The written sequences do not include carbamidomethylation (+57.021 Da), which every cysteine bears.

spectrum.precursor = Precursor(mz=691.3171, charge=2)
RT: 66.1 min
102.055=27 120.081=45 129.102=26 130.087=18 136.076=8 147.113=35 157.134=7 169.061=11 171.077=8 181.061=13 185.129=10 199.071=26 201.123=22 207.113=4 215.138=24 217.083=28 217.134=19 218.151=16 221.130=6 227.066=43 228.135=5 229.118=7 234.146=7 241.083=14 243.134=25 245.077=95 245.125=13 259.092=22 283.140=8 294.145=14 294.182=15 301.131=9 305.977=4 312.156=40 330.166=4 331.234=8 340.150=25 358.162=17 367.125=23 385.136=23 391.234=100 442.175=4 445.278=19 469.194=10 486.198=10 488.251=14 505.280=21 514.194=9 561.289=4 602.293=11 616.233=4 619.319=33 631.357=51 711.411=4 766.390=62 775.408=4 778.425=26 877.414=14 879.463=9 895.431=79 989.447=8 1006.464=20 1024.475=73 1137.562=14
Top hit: EDIEEFNNPFK (confidence 0.99)
Modifications: none | Theoretical neutral mass: 1380.6198 Da | Precursor error: -0.1 ppm | Explained intensity: 69% | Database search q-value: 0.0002 | Protein match: Indolepyruvate oxidoreductase subunit IorA (iorA, Q181W5) | Species: Clostridioides difficile | Precursor neutral mass: 1380.620 Da | Residues the ladder does not order: E1-D2
Peak annotations: a1 (102.055) | Imm-F (120.081) | y1-H2O (129.102) | y1-NH3 (130.087) | y1 (147.113) | DI-CO internal (201.123) | IE-CO internal (215.138) | a2 (217.083) | b2-H2O (227.066) | DI internal (229.118) | EE-H2O internal (241.083) | IE internal (243.134) | b2 (245.077) | EE internal (259.092) | y2 (294.182) | a3 (330.166) | b3-H2O (340.150) | b3 (358.162) | y3 (391.234) | b4-H2O (469.194) | y4-NH3 (488.251) | y4 (505.280) | y5-NH3 (602.293) | y5 (619.319) | y6 (766.390) | y7-H2O (877.414) | y7 (895.431) | y8-H2O (1006.464) | y8 (1024.475) | y9 (1137.562)

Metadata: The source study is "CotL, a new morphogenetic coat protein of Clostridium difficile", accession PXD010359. The sample originates from Clostridioides difficile 630. The digest was prepared with trypsin. The instrument was Q Exactive HF, and the fragmentation method was HCD.